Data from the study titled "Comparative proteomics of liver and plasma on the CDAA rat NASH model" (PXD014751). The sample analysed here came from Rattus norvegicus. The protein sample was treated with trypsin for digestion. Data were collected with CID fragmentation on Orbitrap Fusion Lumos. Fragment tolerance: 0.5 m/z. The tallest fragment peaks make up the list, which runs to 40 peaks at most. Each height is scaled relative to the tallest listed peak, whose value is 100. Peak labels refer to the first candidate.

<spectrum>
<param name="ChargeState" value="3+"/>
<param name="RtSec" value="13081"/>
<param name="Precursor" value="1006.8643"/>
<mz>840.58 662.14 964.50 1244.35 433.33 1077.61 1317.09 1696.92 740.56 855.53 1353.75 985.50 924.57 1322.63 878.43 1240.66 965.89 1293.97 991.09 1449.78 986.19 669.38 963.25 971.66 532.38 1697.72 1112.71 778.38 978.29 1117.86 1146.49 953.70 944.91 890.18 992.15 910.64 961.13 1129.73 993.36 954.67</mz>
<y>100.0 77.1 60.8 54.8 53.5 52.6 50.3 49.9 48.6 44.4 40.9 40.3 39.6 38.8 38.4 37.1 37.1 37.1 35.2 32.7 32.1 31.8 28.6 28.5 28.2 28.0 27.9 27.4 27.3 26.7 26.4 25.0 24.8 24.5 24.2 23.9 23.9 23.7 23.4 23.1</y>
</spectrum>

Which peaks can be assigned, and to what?
433.33,y2 +GK[TMT6plex]
532.38,y3 +V
669.38,y4 +H
740.56,y5 +A
855.53,y6 +D
1112.71,y9 +SAV
662.14,y11++ +PL
890.18,y15++
971.66,y16++ +Y
778.38,b5
964.50,b7 +AD
1077.61,b8 +I
1240.66,b9 +Y
1353.75,b10 +I
1696.92,b13 +LDD
1244.35,b21++
1293.97,b22++ +V
1449.78,b11-NH3
944.91,b15-H2O++
1322.63,b23++ or y11

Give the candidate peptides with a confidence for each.
* [TMT6plex]-AAYQDADIYILDDPLSAVDAHVGK[TMT6plex]: confident, 99%

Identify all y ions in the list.
y2, y3, y4, y5, y6, y9, y11, y15 and y16.